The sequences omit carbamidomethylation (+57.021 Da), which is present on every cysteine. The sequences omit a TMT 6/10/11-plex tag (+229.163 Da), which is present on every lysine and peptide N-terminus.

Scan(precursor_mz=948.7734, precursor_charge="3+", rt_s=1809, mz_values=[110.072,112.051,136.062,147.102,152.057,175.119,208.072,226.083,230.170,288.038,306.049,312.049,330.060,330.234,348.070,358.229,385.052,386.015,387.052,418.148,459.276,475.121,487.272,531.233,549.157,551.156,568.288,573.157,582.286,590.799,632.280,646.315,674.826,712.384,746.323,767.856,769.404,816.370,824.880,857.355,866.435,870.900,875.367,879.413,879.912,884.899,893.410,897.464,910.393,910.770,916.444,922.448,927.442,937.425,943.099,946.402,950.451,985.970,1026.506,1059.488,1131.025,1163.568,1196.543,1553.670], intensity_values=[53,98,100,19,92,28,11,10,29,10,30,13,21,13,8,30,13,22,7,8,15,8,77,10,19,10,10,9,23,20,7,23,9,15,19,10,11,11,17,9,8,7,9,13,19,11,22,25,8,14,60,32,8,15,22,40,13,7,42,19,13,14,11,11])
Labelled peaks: 175.119 y_1 +R; 418.148 y_2 +Y(+79.97); 531.233 y_3 +L; 632.280 y_4 +T; 746.323 y_5 +N; 875.367 y_6 +E; 946.402 y_7 +A; 1059.488 y_8 +L; 1196.543 y_9 +H; 1553.670 y_13; 358.229 b_1 +Q; 487.272 b_2 +E; 712.384 b_4 +PQ; 769.404 b_5 +G; 897.464 b_6 +Q; 1026.506 b_7 +E; 1163.568 b_8 +H; 582.286 b_8^2+; 646.315 b_9^2+ +Q; 674.826 b_10^2+ +G; 767.856 b_12^2+ +GE; 824.880 b_13^2+ +N; 893.410 b_14^2+ +H; 857.355 y_6-H2O; 816.370 b_13-NH3^2+; 884.899 b_14-NH3^2+; 330.234 a_1; 459.276 a_2; 943.099 p-NH3^3+; 110.072 imm H; 230.170 tag ion
ID: QEPQGQEHQGGENHLAENTLY(+79.97)R
How sure: very strong
Mods: phosphorylation on Y21 | Molecular formula: C113[13C]4H180N36[15N]O44P | Calculated mass: 2843.2827 Da | Explained intensity: 46% | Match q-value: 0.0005 | Protein match: Angiomotin-like protein 2 (AMOTL2, Q9Y2J4) | Measured neutral mass: 2843.298 Da | Stretches of unproven order: P3-Q4, G11-E12

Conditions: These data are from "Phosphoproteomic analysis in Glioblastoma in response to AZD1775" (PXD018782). Source species: Homo sapiens. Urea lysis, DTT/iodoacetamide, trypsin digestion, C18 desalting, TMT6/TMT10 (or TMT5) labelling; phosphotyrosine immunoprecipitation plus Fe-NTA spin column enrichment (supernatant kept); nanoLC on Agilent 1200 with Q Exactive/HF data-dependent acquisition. The sample: strain: patient-derived xenograft line GBM22; material: glioblastoma xenograft tumour tissue; health: glioblastoma; method: TMT6plex labelling. The peptides come from proteins digested with trypsin. The data were collected using HCD fragmentation.